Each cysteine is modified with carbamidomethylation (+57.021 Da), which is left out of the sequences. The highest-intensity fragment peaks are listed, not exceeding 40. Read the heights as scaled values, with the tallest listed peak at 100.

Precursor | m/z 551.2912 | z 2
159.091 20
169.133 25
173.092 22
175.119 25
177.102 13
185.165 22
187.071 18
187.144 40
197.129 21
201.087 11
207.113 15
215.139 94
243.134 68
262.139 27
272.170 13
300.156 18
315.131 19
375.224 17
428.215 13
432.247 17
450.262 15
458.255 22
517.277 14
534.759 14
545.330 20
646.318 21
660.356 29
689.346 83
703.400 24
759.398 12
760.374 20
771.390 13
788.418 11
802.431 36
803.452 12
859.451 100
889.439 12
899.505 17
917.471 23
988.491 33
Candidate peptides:
  LEAQDLGIDK (prob. 0.99)
Chemical formula: C47H80N12O18; Calculated monoisotopic mass: 1100.5714 Da; Precursor mass error: -3.2 ppm; Order not shown by the fragments: D9-K10
Peaks accounted for:
y2	262.14
y3	375.22
y4	432.25
y5	545.33
y6	660.36
y7	788.42
y8	859.45
y9	988.49
b2	243.13
y7-NH3	771.39
a2	215.14
EA-CO internal	173.09
EA internal	201.09
AQD internal	315.13
AQDL internal	428.22

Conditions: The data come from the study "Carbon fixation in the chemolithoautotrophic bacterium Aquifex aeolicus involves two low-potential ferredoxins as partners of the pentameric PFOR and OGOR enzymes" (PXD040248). Sample organism: Aquifex aeolicus. Recorded for this sample: strain: VF5; material: cells; medium: SME mineral medium with thiosulfate under H2/CO2; time: late exponential phase; extract: total protein extract (5% SDS), S-Trap digestion. Digested with trypsin. Data were collected with HCD fragmentation on Q Exactive.